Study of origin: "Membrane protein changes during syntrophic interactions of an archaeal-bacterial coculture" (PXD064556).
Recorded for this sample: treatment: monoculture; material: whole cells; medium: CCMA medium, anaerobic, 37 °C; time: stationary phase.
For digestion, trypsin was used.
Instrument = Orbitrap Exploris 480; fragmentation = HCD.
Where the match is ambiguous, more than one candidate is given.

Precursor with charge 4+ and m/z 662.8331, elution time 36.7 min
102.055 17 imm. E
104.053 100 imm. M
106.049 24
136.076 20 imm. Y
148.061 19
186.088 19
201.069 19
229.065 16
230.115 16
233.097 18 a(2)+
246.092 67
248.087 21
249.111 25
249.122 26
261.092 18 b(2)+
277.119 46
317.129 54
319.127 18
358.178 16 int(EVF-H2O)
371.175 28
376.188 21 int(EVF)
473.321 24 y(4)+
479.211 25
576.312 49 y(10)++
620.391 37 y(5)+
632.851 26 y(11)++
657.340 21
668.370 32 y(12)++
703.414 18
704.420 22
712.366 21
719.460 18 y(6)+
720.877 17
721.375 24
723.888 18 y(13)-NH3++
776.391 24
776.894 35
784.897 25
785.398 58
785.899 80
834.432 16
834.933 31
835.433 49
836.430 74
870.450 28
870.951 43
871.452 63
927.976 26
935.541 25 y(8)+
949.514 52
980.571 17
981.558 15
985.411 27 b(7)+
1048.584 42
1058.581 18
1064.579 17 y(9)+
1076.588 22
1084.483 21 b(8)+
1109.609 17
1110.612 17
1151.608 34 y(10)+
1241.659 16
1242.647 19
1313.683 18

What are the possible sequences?
MEEERFYVTQALSESEVFGKLR, 99%

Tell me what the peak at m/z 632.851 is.
That's y(11)++ at m/z 632.851, in other words the last 11 residues (LSESEVFGKLR), charge 2+.

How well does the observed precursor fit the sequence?
Expected m/z 662.8311; deviation +3.1 ppm.